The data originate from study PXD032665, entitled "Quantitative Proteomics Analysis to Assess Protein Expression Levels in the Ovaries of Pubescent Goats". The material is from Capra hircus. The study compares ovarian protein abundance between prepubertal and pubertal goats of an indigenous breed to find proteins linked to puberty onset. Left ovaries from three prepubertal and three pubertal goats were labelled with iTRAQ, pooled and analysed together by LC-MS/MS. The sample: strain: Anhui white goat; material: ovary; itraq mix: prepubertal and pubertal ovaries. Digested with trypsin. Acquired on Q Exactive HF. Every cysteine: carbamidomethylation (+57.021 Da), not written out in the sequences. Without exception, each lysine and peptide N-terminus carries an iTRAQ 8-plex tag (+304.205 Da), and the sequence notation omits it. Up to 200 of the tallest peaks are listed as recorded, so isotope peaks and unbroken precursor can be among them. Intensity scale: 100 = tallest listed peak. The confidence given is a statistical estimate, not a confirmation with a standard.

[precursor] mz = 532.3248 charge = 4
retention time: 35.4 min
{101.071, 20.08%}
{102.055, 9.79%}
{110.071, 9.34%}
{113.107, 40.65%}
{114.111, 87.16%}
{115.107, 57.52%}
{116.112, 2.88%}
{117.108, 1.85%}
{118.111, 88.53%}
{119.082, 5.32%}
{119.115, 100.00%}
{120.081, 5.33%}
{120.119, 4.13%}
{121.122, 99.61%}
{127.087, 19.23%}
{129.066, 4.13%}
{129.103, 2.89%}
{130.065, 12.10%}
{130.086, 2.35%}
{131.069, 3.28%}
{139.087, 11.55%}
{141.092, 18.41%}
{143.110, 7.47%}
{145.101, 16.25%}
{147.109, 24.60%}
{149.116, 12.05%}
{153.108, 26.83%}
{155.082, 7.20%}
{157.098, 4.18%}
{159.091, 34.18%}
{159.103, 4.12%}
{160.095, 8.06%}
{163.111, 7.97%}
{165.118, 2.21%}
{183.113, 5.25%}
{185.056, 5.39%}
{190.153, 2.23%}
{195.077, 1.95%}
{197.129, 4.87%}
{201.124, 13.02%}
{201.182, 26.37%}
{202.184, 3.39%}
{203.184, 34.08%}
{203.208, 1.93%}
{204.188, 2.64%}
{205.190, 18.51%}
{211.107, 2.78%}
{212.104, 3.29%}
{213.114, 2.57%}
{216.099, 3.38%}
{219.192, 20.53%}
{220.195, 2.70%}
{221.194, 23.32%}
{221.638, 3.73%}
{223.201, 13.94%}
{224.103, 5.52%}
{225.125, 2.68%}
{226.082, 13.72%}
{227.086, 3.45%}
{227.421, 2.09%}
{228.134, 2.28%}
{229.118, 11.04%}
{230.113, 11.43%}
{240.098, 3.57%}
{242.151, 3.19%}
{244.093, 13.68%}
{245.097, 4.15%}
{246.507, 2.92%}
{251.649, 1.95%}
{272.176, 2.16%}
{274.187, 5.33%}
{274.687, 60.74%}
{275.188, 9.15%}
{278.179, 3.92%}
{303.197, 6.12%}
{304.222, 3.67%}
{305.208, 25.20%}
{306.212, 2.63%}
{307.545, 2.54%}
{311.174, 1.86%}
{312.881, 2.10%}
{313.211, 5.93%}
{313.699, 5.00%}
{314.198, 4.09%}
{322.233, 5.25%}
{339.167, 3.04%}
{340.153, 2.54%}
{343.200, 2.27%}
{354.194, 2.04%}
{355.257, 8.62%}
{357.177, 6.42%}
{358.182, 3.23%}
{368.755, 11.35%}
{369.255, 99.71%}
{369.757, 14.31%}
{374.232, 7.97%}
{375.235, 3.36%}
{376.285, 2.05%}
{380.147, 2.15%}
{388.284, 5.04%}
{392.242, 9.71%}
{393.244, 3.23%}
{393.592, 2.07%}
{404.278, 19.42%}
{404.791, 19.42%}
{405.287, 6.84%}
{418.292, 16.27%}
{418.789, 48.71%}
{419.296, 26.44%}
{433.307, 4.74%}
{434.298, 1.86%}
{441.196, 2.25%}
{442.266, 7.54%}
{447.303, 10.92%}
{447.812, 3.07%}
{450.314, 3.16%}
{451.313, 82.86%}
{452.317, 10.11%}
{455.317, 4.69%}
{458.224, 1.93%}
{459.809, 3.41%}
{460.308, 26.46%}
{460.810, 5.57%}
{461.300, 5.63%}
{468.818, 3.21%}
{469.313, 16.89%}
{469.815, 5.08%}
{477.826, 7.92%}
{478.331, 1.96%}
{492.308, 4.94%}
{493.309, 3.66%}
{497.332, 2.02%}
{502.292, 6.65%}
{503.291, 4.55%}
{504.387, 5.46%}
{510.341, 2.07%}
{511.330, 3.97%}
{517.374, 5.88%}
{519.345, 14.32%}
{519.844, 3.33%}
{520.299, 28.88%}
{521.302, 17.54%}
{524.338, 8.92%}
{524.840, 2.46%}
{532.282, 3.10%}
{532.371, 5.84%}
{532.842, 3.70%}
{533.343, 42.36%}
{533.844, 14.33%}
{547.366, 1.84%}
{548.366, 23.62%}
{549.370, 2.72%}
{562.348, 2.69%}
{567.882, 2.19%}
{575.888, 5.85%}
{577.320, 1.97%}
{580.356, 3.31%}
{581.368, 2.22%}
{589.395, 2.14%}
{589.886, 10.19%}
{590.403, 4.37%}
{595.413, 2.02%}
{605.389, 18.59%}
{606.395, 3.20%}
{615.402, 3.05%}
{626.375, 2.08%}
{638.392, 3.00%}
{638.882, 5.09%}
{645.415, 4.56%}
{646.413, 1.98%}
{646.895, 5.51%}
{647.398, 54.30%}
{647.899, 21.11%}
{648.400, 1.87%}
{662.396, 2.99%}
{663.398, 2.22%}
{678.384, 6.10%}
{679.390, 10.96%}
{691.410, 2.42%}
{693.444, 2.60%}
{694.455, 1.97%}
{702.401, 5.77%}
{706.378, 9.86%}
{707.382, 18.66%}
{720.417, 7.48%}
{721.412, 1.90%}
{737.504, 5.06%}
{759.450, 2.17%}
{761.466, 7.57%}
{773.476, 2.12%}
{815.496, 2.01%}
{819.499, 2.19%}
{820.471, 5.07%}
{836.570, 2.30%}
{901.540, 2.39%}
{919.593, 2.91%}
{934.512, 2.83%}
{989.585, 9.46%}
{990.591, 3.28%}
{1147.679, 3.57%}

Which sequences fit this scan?
KVTQLDLDGPK (confident, 99%)

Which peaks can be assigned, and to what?
- 101.071: imm. Q
- 113.107: tag reporter
- 114.111: tag reporter
- 115.107: tag reporter
- 116.112: tag reporter
- 117.108: tag reporter
- 118.111: tag reporter
- 119.115: tag reporter
- 120.119: tag reporter
- 121.122: tag reporter
- 274.687: y2^2
- 275.188: y2^2 13C
- 303.197: y3^2
- 305.208: intact tag
- 306.212: intact tag 13C
- 357.177: int(QLD)
- 358.182: int(QLD) 13C
- 369.255: b1^2
- 369.757: b1^2 13C
- 418.789: b2^2
- 433.307: y1-18
- 442.266: int(VTQL)
- 451.313: y1
- 452.317: y1 13C
- 458.224: int(TQLD)
- 460.308: b3-18^2
- 460.810: b3-18^2 13C
- 469.313: b3^2
- 469.815: b3^2 13C
- 524.338: b4-18^2
- 524.840: b4-18^2 13C
- 548.366: y2
- 549.370: y2 13C
- 581.368: b5-17^2
- 589.886: b5^2
- 605.389: y3
- 606.395: y3 13C
- 638.392: b6-18^2
- 638.882: b6-17^2
- 647.398: b6^2
- 647.899: b6^2 13C
- 648.400: b6^2 13C2
- 702.401: y4-18
- 720.417: y4
- 737.504: b1
- 815.496: y5-18
- 836.570: b2

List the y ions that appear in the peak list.
y1, y2, y3 and y4.

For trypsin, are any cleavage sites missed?
1 missed: after K1.